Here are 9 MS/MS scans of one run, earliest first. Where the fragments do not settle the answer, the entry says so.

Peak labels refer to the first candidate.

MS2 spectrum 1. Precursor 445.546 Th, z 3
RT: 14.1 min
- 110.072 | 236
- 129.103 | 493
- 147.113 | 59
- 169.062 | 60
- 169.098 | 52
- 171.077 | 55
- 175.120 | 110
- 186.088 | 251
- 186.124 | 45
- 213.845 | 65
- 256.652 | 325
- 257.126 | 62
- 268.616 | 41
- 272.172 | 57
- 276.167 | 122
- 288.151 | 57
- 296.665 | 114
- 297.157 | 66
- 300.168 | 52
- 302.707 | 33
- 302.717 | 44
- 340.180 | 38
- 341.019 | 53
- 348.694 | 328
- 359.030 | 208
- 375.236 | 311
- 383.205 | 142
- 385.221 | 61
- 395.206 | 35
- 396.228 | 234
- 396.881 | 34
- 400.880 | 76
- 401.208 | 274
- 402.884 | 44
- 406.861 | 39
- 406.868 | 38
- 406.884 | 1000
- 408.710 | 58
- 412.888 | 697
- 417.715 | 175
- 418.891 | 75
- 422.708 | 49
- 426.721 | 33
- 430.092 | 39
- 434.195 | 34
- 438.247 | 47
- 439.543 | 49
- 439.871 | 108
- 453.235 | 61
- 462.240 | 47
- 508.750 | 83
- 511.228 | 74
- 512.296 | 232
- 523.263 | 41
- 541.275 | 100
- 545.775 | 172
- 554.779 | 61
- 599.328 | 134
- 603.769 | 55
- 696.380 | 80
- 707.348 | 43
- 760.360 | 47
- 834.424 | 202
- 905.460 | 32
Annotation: {"y1 +R": 175.12, "y2 +T": 276.17, "y3 +V": 375.24, "y4 +H": 512.30, "y4++": 256.65, "y5 +S": 599.33, "y5++": 300.17, "y6 +P": 696.38, "y6++": 348.69, "y9++ +ASS[+79.9663]": 511.23, "y11++ +GQ": 603.77, "b2 +KG": 186.12, "b4 +QA": 385.22, "y6-NH3++": 340.18, "y7-H3PO4++": 383.21, "y8-H3PO4++": 426.72, "y9-H3PO4++": 462.24, "y11-H3PO4++": 554.78, "b2-NH3": 169.10, "b3-NH3": 297.16, "b6-H3PO4": 541.28, "precursor-H3PO4+++": 412.89, "precursor-H2O+++": 439.54, "precursor-NH3+++": 439.87, "internal GQ": 186.09, "internal GQA": 257.13, "imm H": 110.07}
Interpretation: KGQASS[+79.9663]PSHVTR [probable, 95%]; or KGQAS[+79.9663]SPSHVTR [outside chance, 5%]
Localization is not certain.
Chemical formula: C51H88N19O21P
Order not fixed by the main ion series: S5-S6

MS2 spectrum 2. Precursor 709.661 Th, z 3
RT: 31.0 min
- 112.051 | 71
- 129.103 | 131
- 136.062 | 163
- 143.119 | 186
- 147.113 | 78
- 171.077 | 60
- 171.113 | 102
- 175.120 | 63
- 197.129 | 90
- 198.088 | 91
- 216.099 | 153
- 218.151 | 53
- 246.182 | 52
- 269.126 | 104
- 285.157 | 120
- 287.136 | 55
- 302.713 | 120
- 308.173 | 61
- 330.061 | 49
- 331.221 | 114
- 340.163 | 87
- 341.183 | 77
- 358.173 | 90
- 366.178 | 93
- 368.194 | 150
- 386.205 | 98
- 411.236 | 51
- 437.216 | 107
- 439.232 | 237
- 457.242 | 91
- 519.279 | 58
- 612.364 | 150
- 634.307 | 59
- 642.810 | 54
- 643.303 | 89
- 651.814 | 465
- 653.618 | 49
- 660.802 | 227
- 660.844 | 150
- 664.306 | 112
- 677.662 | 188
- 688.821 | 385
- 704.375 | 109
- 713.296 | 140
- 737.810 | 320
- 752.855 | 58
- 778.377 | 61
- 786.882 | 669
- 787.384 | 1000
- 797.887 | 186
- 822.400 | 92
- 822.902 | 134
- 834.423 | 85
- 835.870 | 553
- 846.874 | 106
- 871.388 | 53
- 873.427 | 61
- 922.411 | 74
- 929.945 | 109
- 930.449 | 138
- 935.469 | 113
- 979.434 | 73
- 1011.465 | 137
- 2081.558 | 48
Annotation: {"y1 +R": 175.12, "y2 +R": 331.22, "y8": 1011.47, "y12++": 737.81, "y14++ +PV": 835.87, "y15++ +A": 871.39, "b2 +AV": 171.11, "b3 +N": 285.16, "b4 +T": 386.21, "b5 +A": 457.24, "y12-H3PO4++": 688.82, "y14-H3PO4++": 786.88, "y15-H3PO4++": 822.40, "y17-H3PO4++": 929.95, "b4-H2O": 368.19, "b5-H2O": 439.23, "a2": 143.12, "internal NTA-H2O": 269.13, "internal NTA": 287.14, "y14-H3PO4++ isotope": 787.38, "y15-H3PO4++ isotope": 822.90, "y17-H3PO4++ isotope": 930.45}
Interpretation: AVNTAPVPGQT[+79.9663]PHDESDRR [probable, 85%]; or anything else [outside chance, 15%]
Chemical formula: C84H136N29O34P
Order not fixed by the main ion series: A1-V2, P6-V7, P8-T11, P12-D17

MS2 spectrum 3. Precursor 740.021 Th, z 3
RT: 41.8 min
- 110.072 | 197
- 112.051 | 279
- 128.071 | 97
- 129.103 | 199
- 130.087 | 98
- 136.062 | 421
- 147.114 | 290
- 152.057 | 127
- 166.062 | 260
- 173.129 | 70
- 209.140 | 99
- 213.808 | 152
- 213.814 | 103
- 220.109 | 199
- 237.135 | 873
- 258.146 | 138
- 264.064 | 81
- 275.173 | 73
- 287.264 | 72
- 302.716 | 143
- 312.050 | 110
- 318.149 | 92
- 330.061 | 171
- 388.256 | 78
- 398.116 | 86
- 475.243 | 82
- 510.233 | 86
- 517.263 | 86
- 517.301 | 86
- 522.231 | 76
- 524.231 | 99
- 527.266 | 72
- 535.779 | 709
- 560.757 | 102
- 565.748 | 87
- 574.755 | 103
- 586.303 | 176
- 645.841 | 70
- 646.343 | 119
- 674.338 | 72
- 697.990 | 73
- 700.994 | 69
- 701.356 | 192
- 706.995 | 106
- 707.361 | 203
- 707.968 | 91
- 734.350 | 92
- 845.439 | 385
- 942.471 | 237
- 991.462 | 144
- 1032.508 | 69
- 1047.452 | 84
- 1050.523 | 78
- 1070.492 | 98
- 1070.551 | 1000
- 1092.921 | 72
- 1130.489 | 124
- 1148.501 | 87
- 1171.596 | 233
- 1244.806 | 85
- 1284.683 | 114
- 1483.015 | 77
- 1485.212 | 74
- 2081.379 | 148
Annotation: {"y1 +K": 147.11, "y2 +Q": 275.17, "y3 +L": 388.26, "y4 +E": 517.30, "y5 +E": 646.34, "y7 +AQ": 845.44, "y9 +PQ": 1070.55, "y9++": 535.78, "y10 +T": 1171.60, "y10++": 586.30, "y11 +I": 1284.68, "y17++": 991.46, "y18+++ +H": 707.00, "b2 +VH": 237.14, "b9": 1047.45, "b9++": 524.23, "b10 +T": 1148.50, "b10++": 574.76, "y1-H2O": 129.10, "y1-NH3": 130.09, "y2-NH3": 258.15, "y9-NH3++": 527.27, "y17-H3PO4++": 942.47, "b5-H3PO4": 522.23, "b9-H3PO4++": 475.24, "b10-H3PO4": 1050.52, "b10-H2O": 1130.49, "b10-H2O++": 565.75, "a2": 209.14, "precursor-H3PO4+++": 707.36, "precursor-NH3+++": 734.35, "imm H": 110.07}
Interpretation: VHSES[+79.9663]DKAITPQAQEELQK [favoured, 65%]; or VHS[+79.9663]ESDKAITPQAQEELQK [outside chance, 35%]
Localization is not certain.

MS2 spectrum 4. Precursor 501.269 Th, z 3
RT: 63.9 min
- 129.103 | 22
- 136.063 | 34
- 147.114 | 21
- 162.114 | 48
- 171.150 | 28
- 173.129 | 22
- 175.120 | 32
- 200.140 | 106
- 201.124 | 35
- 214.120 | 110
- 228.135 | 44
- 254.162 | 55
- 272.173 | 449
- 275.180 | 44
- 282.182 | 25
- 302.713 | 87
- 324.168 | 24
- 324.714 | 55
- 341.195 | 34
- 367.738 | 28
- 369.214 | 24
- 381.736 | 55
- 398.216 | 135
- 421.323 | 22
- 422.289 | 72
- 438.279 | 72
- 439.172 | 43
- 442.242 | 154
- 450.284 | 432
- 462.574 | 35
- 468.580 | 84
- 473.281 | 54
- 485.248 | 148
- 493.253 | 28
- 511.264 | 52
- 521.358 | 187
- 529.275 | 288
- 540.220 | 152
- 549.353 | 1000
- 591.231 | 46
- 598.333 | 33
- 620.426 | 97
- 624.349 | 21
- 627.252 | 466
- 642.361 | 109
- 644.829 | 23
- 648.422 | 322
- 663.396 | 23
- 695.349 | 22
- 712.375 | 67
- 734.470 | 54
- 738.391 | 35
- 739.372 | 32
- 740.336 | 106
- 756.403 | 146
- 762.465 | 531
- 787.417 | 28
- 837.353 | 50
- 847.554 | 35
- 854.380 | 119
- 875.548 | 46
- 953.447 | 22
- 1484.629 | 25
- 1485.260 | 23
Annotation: {"y1 +R": 175.12, "y2 +P": 272.17, "y3 +S[+79.9663]": 439.17, "y4 +T": 540.22, "y5 +S": 627.25, "y6 +L": 740.34, "y7 +N": 854.38, "y8 +V": 953.45, "b2 +RP": 254.16, "b4 +PV": 450.28, "b5 +V": 549.35, "b5++": 275.18, "b6 +V": 648.42, "b6++": 324.71, "b7 +N": 762.47, "b7++": 381.74, "b8 +L": 875.55, "b8++": 438.28, "y3-H3PO4": 341.20, "y4-H3PO4": 442.24, "y5-H3PO4": 529.28, "y6-H3PO4": 642.36, "y7-H3PO4": 756.40, "y7-NH3": 837.35, "b9-NH3++": 473.28, "a4": 422.29, "a5": 521.36, "a6": 620.43, "a7": 734.47, "a8": 847.55, "internal LS-CO": 173.13, "internal NL-CO": 200.14, "internal LS": 201.12, "internal VN": 214.12, "internal NL": 228.14}
Interpretation: RPPVVVNLSTS[+79.9663]PR [secure, 99%]
Chemical formula: C62H109N20O21P
Order not fixed by the main ion series: R1-P2, P3-V4

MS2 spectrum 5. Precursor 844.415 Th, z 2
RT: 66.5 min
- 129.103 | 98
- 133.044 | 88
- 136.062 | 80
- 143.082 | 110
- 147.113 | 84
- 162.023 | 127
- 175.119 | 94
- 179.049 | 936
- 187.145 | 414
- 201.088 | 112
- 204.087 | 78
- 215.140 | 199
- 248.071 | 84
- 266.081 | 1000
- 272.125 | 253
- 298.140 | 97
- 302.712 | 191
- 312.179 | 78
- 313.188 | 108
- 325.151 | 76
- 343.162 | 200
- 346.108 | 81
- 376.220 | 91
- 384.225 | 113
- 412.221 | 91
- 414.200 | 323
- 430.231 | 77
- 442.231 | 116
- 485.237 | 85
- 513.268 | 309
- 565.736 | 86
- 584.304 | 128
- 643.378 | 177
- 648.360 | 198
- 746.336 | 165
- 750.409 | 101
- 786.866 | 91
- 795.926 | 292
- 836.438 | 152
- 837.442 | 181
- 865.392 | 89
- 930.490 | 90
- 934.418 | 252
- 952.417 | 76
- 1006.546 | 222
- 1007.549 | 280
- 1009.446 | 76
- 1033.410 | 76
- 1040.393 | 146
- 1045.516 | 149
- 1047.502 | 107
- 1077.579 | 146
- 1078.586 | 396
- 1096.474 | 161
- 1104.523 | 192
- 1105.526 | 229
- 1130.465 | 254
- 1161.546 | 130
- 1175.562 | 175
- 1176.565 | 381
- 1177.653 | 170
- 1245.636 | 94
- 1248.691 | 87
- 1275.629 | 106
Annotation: {"y1 +R": 175.12, "y2 +H": 312.18, "y6": 746.34, "y8 +ST": 934.42, "y9 +L": 1047.50, "y10 +G": 1104.52, "y11 +A": 1175.56, "b2 +AE": 201.09, "b3 +A": 272.13, "b4 +A": 343.16, "b5 +A": 414.20, "b6 +V": 513.27, "b7 +A": 584.30, "y6-H3PO4": 648.36, "y8-H3PO4": 836.44, "y10-H3PO4": 1006.55, "y11-H3PO4": 1077.58, "b4-H2O": 325.15, "internal AAAV": 313.19, "y10-H3PO4 isotope": 1007.55, "y10 isotope": 1105.53}
Interpretation: AEAAAVAGLSTPGS[+79.9663]LHR [secure, 98%]
Chemical formula: C68H115N22O26P
Order not fixed by the main ion series: A1-E2, S10-T11, P12-L15

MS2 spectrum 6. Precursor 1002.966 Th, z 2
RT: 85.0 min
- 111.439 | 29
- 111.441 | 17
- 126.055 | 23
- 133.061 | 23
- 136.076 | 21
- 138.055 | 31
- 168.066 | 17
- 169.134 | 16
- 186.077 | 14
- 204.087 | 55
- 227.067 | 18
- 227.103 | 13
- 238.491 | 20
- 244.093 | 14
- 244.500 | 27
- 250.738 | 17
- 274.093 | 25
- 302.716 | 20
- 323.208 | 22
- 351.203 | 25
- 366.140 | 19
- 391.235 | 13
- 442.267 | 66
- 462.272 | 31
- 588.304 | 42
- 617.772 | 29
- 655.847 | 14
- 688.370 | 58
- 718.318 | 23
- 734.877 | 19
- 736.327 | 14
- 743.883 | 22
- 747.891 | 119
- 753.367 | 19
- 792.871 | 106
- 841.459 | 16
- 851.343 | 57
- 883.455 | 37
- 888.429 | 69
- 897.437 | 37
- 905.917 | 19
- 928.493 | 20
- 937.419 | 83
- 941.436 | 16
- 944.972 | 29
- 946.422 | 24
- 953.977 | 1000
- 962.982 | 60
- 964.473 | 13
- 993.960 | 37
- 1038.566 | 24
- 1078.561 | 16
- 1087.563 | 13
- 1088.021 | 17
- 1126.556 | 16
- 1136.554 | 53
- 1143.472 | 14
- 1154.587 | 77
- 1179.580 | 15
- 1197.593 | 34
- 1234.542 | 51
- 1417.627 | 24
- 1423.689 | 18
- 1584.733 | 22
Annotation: {"y5": 588.30, "y7 +PR": 841.46, "y8 +S": 928.49, "y10 +PE": 1154.59, "y11++ +R": 655.85, "y13++ +PS": 747.89, "b8": 851.34, "b13": 1417.63, "b17++": 937.42, "b8-H3PO4": 753.37, "b17-H3PO4++": 888.43, "precursor-H3PO4++": 953.98, "precursor-H2O++": 993.96, "internal PE": 227.10}
Interpretation: SGQAS[+79.9663]PSRPESPRPPFDL [uncertain, 60%]; or S[+79.9663]GQASPSRPESPRPPFDL [outside chance, 30%]
Localization is not certain.

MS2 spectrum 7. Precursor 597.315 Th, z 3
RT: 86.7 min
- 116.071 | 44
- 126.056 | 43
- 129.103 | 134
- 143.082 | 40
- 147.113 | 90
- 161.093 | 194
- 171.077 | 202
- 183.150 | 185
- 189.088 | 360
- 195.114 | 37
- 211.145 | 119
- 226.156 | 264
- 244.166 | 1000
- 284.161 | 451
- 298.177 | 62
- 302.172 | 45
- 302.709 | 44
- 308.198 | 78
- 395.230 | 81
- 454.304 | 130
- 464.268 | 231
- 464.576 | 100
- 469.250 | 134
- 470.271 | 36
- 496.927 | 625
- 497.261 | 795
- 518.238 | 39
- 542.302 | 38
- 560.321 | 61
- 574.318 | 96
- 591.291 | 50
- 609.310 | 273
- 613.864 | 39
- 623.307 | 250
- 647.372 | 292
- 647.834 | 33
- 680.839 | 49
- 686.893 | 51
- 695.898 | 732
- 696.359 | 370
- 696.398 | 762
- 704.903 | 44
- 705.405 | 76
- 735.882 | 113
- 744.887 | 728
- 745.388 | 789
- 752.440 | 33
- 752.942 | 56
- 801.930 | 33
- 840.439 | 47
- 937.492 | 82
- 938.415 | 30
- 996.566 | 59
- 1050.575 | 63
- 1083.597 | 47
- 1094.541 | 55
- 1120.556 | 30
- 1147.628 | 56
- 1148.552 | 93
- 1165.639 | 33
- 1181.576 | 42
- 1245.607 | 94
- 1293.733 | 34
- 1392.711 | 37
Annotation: {"y1 +K": 147.11, "y2 +P": 244.17, "y4 +PI": 454.30, "y9": 1094.54, "y10 +S": 1181.58, "y10++": 591.29, "y11++ +I": 647.83, "y12++ +P": 696.36, "y13++ +P": 744.89, "y13+++": 496.93, "b2 +TS": 189.09, "b3 +L": 302.17, "b7": 696.40, "y1-H2O": 129.10, "y2-H2O": 226.16, "y9-H3PO4": 996.57, "y10-H3PO4": 1083.60, "y10-H3PO4++": 542.30, "y12-H3PO4": 1293.73, "y12-H3PO4++": 647.37, "y13-H3PO4++": 695.90, "y13-H2O++": 735.88, "y14-H3PO4++": 752.44, "b2-H2O": 171.08, "b3-H2O": 284.16, "a2": 161.09, "internal LP-CO": 183.15, "internal PP": 195.11, "internal LP": 211.15, "internal SLP": 298.18, "internal LPP": 308.20, "internal SLPP": 395.23, "y13+++ isotope": 497.26, "y13++ isotope": 745.39, "y14-H3PO4++ isotope": 752.94}
Interpretation: TSLPPISPGRYS[+79.9663]PIPK [probable, 95%]
Chemical formula: C79H129N20O25P
Order not fixed by the main ion series: T1-S2, P8-S12, P13-I14

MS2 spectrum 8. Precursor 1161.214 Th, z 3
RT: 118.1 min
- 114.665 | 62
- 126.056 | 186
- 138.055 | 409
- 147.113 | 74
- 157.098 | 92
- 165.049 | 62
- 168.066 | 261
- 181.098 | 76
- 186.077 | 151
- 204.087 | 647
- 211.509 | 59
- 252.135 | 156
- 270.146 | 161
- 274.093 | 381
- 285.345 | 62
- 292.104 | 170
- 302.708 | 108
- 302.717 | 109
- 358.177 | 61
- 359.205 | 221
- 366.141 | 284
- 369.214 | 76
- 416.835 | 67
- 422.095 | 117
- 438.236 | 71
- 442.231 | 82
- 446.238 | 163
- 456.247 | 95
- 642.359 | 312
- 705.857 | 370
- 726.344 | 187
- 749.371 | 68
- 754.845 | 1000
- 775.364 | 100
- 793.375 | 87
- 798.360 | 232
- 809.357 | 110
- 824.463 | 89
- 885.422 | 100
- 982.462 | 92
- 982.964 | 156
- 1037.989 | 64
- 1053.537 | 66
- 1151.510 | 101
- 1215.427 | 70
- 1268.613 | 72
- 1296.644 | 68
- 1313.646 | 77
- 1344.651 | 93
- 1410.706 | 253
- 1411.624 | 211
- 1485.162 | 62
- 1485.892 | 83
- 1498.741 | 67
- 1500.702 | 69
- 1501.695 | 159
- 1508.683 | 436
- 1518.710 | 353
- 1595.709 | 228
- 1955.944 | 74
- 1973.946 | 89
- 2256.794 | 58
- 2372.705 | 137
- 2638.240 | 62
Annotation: {"y3 +PSR": 359.21, "y4 +S": 446.24, "y6 +PV": 642.36, "y7 +S[+79.9663]": 809.36, "y11": 1151.51, "y13 +PY": 1411.62, "y14 +P": 1508.68, "y14++": 754.85, "y15 +S": 1595.71, "y15++": 798.36, "y19++": 982.46, "b5": 442.23, "b8 +YTS": 793.38, "b15": 1518.71, "b20": 1973.95, "y8-H3PO4": 824.46, "y11-H3PO4": 1053.54, "y13-H3PO4": 1313.65, "y14-H3PO4": 1410.71, "y14-H3PO4++": 705.86, "y15-H3PO4++": 749.37, "y20-NH3++": 1037.99, "b8-H2O": 775.36, "b15-H2O": 1500.70, "b15-NH3": 1501.70, "b20-H2O": 1955.94, "internal PTA-H2O": 252.14, "internal PTA": 270.15, "internal PPY": 358.18, "internal PTAV": 369.21, "internal PTAVS": 456.25, "y19++ isotope": 982.96}
Interpretation: SSPGLYTSPGQDSLQPTAVSPPYGGDIS[+79.9663]PVSPSR [probable, 90%]
Chemical formula: C148H230N39O56P
Order not fixed by the main ion series: S1-L5, Y6-S8, P9-Q15, P16-V19, P22-Y23, G24-I27, P29-V30, P32-R34

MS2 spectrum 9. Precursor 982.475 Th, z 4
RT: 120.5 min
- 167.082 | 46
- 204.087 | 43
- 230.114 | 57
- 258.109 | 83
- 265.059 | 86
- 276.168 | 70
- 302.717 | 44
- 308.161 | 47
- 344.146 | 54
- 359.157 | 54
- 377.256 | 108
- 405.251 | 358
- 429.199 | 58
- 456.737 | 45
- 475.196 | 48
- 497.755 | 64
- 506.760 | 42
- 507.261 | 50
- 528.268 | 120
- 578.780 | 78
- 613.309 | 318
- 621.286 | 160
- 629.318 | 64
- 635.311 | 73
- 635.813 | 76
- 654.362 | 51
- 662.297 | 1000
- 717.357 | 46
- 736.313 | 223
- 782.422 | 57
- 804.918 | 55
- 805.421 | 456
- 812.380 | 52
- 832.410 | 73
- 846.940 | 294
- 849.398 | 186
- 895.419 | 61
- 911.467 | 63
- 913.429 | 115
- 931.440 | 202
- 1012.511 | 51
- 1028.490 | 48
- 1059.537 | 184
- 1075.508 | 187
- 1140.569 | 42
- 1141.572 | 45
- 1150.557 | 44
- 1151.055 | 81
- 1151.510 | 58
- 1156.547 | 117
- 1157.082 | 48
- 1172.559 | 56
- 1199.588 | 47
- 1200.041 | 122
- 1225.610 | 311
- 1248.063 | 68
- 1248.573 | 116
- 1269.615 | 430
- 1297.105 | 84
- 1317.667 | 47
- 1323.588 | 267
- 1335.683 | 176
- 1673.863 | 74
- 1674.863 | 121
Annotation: {"y2 +TR": 276.17, "y5 +SEE": 621.29, "y6 +D": 736.31, "y7 +L": 849.40, "y9 +PI": 1059.54, "y11 +PS[+79.9663]": 1323.59, "y11++": 662.30, "b4": 429.20, "b5 +V": 528.27, "b6 +T": 629.32, "b9 +SSQ": 931.44, "b10 +P": 1028.49, "b13 +PPL": 1335.68, "y11-H3PO4": 1225.61, "y11-H3PO4++": 613.31, "y21-H3PO4++": 1150.56, "b9-H2O": 913.43, "b13-H2O": 1317.67, "internal TQ": 230.11, "internal QE": 258.11, "internal PS[+79.9663]": 265.06, "internal DEV": 344.15, "internal QET": 359.16, "internal PPPL": 405.25, "internal PS[+79.9663]PI": 475.20, "y21-H3PO4++ isotope": 1151.06}
Interpretation: ALDEVTSSQPPPLPPPPPPAQETQEPS[+79.9663]PILDSEETR [probable, 90%]
Chemical formula: C168H265N42O64P
Order not fixed by the main ion series: A1-E4, S7-Q9, P11-L13, P14-E25, P26-S27, P28-I29, S32-E34, T35-R36

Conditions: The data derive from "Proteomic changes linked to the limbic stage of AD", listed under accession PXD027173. The sample material stems from Homo sapiens. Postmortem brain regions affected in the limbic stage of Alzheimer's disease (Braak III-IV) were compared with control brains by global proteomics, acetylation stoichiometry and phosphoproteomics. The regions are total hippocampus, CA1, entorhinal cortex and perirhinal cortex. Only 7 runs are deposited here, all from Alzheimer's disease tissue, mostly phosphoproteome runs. Sample conditions: material: brain tissue, perirhinal cortex; clinical group: Alzheimer's disease (Braak stage III-IV); extract: Fe(III)-IMAC phosphopeptide enrichment. The proteins were cleaved with trypsin. For these measurements the instrument was Q Exactive HF and fragmentation was done by HCD.